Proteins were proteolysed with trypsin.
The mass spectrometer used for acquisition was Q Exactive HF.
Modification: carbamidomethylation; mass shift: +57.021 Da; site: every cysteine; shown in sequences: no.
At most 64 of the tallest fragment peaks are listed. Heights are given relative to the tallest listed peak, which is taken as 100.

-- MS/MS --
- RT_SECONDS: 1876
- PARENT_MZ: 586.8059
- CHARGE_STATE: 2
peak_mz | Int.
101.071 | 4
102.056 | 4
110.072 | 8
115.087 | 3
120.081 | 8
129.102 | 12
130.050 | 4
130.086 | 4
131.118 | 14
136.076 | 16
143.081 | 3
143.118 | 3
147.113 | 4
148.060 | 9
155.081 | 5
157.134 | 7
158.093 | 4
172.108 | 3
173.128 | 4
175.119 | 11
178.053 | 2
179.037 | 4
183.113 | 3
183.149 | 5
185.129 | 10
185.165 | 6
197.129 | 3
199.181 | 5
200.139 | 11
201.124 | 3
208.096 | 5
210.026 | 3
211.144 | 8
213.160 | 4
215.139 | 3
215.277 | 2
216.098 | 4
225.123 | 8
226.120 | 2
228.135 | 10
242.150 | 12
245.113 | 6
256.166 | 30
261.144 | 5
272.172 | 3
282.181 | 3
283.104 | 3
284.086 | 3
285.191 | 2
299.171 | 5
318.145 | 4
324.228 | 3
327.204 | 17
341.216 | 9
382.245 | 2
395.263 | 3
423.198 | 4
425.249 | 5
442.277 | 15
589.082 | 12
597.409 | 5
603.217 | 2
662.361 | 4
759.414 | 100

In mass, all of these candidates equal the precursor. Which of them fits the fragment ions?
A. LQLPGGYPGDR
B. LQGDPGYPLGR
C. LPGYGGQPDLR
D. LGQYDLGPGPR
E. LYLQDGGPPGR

B

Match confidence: very strong, 99%
Annotated peaks: imm Q = 101.07 | imm Y = 136.08 | y1-17 = 158.09 | y1 = 175.12 | b2-17 = 225.12 | b2 = 242.15 | b3 = 299.17 | PGY internal = 318.15 | y4-17 = 425.25 | y4 = 442.28 | y6 = 662.36 | y7 = 759.41